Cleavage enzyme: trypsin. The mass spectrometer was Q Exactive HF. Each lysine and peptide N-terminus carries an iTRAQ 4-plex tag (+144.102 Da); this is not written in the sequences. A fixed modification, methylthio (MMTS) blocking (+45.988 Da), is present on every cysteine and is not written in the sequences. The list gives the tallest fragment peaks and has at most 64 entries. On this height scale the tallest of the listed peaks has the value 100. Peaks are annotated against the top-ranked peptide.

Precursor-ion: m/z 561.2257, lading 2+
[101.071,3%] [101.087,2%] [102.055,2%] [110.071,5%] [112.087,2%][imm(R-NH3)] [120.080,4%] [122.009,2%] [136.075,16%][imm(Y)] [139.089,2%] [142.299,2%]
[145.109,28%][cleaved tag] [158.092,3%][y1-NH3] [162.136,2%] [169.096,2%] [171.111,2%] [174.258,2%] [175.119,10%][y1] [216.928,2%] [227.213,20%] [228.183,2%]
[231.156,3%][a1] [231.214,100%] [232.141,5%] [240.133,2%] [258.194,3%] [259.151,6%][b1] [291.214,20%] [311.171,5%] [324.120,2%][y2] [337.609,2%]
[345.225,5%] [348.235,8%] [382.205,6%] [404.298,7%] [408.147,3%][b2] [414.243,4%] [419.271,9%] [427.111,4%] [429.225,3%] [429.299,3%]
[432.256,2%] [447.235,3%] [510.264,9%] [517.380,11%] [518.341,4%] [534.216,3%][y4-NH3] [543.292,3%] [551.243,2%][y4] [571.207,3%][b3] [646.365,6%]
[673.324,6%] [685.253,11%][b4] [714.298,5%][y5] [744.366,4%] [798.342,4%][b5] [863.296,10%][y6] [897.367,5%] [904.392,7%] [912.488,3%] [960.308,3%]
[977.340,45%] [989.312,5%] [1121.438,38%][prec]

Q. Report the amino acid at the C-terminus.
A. R, arginine.

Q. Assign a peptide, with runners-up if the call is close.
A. {"NCYNLCR": "confident"}

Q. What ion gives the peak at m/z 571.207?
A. Ion: b3. m/z: 571.207. Corresponds to the first 3 residues (NCY), charge 1+.

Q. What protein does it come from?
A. Purothionin A-1 (THI1.3, P01543, Triticum aestivum), residues 38 to 44 (not unique: other genes encoding it, 7).

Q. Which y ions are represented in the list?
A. y1, y2, y4, y5 and y6.